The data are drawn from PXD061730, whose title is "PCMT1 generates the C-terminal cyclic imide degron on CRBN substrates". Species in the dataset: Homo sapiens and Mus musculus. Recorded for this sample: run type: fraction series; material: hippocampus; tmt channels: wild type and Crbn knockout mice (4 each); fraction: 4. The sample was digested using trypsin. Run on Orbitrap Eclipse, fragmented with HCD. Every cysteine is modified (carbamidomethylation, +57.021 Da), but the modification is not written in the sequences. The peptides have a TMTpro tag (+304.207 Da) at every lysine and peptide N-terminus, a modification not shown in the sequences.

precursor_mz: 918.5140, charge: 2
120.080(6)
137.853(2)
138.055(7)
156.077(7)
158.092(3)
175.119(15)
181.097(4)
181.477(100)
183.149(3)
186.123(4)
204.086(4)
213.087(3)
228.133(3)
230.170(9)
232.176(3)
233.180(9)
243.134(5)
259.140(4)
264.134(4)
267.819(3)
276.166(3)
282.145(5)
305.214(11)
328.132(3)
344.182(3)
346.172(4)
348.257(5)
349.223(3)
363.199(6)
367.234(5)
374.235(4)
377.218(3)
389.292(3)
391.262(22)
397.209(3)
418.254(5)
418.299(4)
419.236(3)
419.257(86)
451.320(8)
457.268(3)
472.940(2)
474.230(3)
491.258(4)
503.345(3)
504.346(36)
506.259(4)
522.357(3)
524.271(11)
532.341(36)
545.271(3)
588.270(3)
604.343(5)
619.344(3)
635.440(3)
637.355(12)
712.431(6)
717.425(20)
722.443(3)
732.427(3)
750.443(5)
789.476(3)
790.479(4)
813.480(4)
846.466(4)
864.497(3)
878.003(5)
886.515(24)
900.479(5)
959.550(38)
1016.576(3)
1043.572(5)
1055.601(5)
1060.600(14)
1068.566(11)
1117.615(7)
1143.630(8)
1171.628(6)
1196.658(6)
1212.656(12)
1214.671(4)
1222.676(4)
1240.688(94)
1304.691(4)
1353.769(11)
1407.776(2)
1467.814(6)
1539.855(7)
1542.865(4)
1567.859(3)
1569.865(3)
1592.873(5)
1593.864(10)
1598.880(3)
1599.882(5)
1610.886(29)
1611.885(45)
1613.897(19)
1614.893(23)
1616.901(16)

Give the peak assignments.
175.119 y1+ +R | 276.166 y2+ +T | 363.199 y3+ +S | 491.258 y4+ +Q | 604.343 y5+ +L | 717.425 y6+ +L | 846.466 y7+ +E | 959.550 y8+ +L | 1060.600 y9+ +T | 1304.691 y11+ +PM(ox) | 419.257 b1+ +N | 532.341 b2+ +I | 158.092 y1-NH3+ | 259.140 y2-NH3+ | 346.172 y3-NH3+ | 474.230 y4-NH3+ | 1043.572 y9-NH3+ | 1143.630 y10-CH4SO+ | 1240.688 y11-CH4SO+ | 1353.769 y12-CH4SO+ | 712.431 b4-CH4SO+ | 813.480 b5-CH4SO+ | 1055.601 b7-CH4SO+ | 1214.671 b8-H2O+ | 1542.865 b11-H2O+ | 391.262 a1+ | 504.346 a2+ | 886.515 prec-CH4SO++ | 344.182 int TLE | 457.268 int TLEL | 588.270 int PM(ox)TLE | 305.214 tag ion

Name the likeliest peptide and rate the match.
* NIPM(ox)TLELLQSTR (near certain, 99%)

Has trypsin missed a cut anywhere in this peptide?
None present.

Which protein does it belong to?
Transcription elongation factor A protein 1 (TCEA1, P23193, Homo sapiens), residues 33 to 45 (shared; other genes: 1).

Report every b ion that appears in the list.
b1 and b2.

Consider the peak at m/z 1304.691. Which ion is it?
Peak m/z 1304.691 -> y11+: the last 11 residues (PMTLELLQSTR), charge 1+.